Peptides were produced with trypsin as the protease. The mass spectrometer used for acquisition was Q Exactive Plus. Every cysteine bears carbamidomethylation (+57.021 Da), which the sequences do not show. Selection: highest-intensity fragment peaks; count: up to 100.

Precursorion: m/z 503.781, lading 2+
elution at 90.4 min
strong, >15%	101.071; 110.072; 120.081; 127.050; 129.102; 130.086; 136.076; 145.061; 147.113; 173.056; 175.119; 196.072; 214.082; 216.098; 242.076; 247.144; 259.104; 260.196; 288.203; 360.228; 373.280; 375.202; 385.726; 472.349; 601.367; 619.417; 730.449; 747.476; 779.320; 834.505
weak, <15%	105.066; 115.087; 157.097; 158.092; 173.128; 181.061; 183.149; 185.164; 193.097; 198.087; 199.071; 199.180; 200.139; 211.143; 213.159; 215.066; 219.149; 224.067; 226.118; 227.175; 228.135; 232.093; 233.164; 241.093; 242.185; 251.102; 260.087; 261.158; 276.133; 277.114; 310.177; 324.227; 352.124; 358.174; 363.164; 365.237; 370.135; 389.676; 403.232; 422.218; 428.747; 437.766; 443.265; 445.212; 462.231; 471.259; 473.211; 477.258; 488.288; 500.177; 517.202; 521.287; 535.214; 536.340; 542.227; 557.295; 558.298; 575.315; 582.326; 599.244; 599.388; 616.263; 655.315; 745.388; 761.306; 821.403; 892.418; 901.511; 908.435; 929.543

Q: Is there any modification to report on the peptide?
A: No, none.

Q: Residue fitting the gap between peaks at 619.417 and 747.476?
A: A gap of 128.059 fits glutamine (Q), residue mass 128.059.

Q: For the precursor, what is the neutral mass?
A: From (m/z − 1.00728) × 2 we get 1005.547 Da.

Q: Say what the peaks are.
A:
147.113,y1
260.196,y2
373.280,y3
472.349,y4
619.417,y5
747.476,y6
834.505,y7
173.056,b2
260.087,b3
535.214,b5
129.102,y1-H2O
130.086,y1-NH3
242.185,y2-H2O
730.449,y6-NH3
242.076,b3-H2O
370.135,b4-H2O
517.202,b5-H2O
145.061,a2
232.093,a3
185.164,internal-VI-CO
198.087,internal-SQ-H2O
199.180,internal-II-CO
213.159,internal-VI
216.098,internal-SQ
219.149,internal-FV-CO
227.175,internal-II
247.144,internal-FV
276.133,internal-QF
360.228,internal-FVI
363.164,internal-SQF
375.202,internal-QFV
462.231,internal-SQFV
488.288,internal-QFVI
101.071,immonium Q
120.081,immonium F

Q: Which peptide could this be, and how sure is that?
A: DGSQFVIIK
Assignment confidence: secure

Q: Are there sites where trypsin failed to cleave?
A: Zero.

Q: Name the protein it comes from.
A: Venom dipeptidyl peptidase 4 (5574074, A0A903VHN6), residues 450 to 458 (not unique: other genes encoding it, 1).